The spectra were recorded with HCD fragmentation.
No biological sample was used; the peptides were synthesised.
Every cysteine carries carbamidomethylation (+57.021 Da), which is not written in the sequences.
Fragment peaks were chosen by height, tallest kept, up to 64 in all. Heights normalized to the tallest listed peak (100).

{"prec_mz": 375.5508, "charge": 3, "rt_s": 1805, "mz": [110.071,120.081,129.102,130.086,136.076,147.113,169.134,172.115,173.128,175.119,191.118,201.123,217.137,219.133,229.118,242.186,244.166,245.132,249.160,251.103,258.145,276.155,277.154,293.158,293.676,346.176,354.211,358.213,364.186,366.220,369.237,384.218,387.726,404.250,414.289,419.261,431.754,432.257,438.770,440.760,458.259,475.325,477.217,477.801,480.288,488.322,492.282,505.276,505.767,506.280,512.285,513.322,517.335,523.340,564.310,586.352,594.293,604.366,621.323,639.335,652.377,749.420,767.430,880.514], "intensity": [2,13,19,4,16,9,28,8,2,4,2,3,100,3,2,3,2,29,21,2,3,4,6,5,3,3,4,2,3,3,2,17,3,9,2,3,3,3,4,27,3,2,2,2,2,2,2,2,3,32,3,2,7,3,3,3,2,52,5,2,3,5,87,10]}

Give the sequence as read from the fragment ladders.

The 3+ precursor at m/z 375.5508 corresponds to a neutral mass of 1123.631 Da.

Reading the y ions from the C-terminus, with water plus a proton (19.018) as the start:
y1 147.113: +128.095 = K
y2 276.155: +129.042 = E
y3 404.250: +128.095 = K
y4 517.335: +113.085 = L/I
y5 604.366: +87.031 = S
y6 767.430: +163.064 = Y
y7 880.514: +113.084 = L/I
End of the y ladder to MH+: 244.12 = maybe F + P, or L/I + M; order not shown

Start at 1.007 (a proton) and follow the b series from the N-terminus:
b2 245.132: +244.125 = maybe F + P, or L/I + M; order not shown
b3 358.213: +113.081 = L/I

Combined: (244.125 Da)LYSLKEK. These steps give only the mass of each gap. Mass does not tell L from I, so L stands for either.

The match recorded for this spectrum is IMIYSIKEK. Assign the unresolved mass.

The gap of 244.125 is IM, calculated 244.125.
Its calculated mass is 1123.631 Da, and the precursor gives 1123.631.

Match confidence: very high
Ion assignments: y1-H2O 129.102; y1-NH3 130.086; Y immonium 136.076; y1 147.113; internal SI-CO 173.128; internal SI 201.123; a2 217.137; internal IK 242.186; b2 245.132; internal IY-CO 249.160; internal YS 251.103; y2-H2O 258.145; y2 276.155; internal IY 277.154; internal IYS-H2O 346.176; b3 358.213; internal IYS 364.186; y6++ 384.218; y3 404.250; y7-H2O++ 431.754; y7-H2O++ isotope 432.257; y7++ 440.760; internal SIKE 458.259; internal YSIK 492.282; y8++ 506.280; y4 517.335; y5-H2O 586.352; y5 604.366; y6-H2O 749.420; y6 767.430; y7 880.514